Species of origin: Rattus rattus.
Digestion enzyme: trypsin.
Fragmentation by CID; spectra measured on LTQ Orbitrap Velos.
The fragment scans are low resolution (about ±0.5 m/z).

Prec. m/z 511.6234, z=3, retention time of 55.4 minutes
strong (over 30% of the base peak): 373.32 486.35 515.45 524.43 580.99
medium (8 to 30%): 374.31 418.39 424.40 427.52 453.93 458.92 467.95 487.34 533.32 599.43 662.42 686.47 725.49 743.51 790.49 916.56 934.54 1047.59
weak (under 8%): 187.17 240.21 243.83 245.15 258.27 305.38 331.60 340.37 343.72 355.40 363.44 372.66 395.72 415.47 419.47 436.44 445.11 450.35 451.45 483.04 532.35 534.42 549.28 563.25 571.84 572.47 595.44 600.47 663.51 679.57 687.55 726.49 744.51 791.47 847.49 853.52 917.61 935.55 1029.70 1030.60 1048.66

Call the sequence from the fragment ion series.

With m/z 511.6234 and charge 3+, the precursor has a neutral mass of 1531.848 Da.

y ladder, starting at 19.018 for water plus a proton, read from the C-terminus:
y ion 373.32: +354.30 = an unassigned stretch
y ion 486.35: +113.03 = L/I
y ion 599.43: +113.08 = L/I
y ion 686.47: +87.04 = S
y ion 743.51: +57.04 = G
Difference between MH+ and the last y ion: 789.35 = an unassigned stretch

From a start of one proton (1.007), the b ions read from the N-terminal end:
b1 418.39: +417.38 = L/I with the terminal +304.21
b2 533.32: +114.93 = D
b3 662.42: +129.10 = E
b4 790.49: +128.07 = Q
b5 847.49: +57.00 = G
b6 934.54: +87.05 = S
b7 1047.59: +113.05 = L/I

Sequence with mass gaps: [iTRAQ8plex]-LDEQGSLL<gap 354.30>. L stands for leucine or isoleucine, which have the same mass.

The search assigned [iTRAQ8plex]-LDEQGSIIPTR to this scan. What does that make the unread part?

Gap 354.30 -> PTR (354.202)
Total: 1531.851 Da calculated, 1531.848 Da from the precursor.

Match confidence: high, 99%
Fragment assignments: y(3) at 373.32 | y(4) at 486.35 | b(8)++ at 580.99 | b(7)++ at 524.43 | b(7)-H2O++ or b(2)-H2O at 515.45 | b(1) at 418.39 | b(6)-H2O++ at 458.92 | y(4) iso1 at 487.34 | b(2) at 533.32 | b(6)-H2O at 916.56 | y(7)-H2O at 725.49 | y(5) at 599.43 | b(3) at 662.42 | y(3) iso1 at 374.31 | b(6)++ at 467.95 | y(7) at 743.51 | b(5)++ at 424.40 | b(4) at 790.49 | b(7) at 1047.59 | y(8)-H2O++ at 427.52 | b(6) at 934.54 | y(6) at 686.47 | b(6)-H2O iso1 at 917.61 | b(5) at 847.49 | b(3) iso1 at 663.51 | y(5) iso1 at 600.47 | y(7) iso1 at 744.51 | b(7) iso1 at 1048.66 | b(1) iso1 at 419.47 | y(8)++ at 436.44 | y(3)++ at 187.17 | b(6) iso1 at 935.55 | b(4) iso1 at 791.47 | b(2) iso1 at 534.42 | y(8)-H2O at 853.52 | y(6)++ at 343.72 | y(6) iso1 at 687.55